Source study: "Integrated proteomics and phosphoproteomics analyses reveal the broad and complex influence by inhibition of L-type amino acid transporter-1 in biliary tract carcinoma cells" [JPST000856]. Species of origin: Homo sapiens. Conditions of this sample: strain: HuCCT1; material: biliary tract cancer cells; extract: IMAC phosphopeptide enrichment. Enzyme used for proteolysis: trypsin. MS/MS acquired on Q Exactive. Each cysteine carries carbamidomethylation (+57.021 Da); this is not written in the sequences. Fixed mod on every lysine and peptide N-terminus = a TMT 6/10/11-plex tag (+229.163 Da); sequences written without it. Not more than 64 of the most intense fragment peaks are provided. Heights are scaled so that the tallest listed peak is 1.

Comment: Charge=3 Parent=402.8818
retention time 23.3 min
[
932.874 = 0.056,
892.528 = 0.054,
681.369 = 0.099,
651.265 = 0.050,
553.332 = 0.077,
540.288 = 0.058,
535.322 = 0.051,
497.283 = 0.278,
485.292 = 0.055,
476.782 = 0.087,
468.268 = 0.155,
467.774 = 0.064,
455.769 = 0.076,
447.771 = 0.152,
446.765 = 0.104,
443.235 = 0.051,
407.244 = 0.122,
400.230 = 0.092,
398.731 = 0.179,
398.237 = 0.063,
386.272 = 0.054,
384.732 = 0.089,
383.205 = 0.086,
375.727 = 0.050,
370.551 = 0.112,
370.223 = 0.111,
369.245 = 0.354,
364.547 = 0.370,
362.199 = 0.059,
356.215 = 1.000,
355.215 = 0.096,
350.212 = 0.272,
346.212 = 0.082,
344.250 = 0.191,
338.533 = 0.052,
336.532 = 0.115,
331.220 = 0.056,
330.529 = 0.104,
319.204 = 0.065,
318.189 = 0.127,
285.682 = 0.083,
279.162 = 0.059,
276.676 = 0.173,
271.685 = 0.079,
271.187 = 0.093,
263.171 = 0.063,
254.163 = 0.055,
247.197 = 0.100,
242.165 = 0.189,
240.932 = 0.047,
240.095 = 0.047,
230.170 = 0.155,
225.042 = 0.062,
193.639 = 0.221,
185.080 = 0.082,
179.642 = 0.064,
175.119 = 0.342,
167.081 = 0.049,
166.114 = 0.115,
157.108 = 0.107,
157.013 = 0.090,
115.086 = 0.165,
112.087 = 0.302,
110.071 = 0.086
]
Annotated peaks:
175.12  y1
331.22  y2
166.11  y2^2
279.16  y4^2
386.27  b1
193.64  b1^2
242.17  b2^2
157.11  y1-18
443.24  y3-17
540.29  y4-17
362.20  y6-98^2
276.68  b3-98^2
467.77  b6-98^2
370.22  prec-98^3
112.09  imm. R-17
230.17  cleaved tag
Candidate: RPS(+79.97)PERR
Match confidence: 98%
Modified residues: phosphorylation on S3
Molecular formula: C44[13C]4H85N17[15N]O16P
Intensity explained: 26%
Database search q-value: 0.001
Measured neutral mass: 1205.624 Da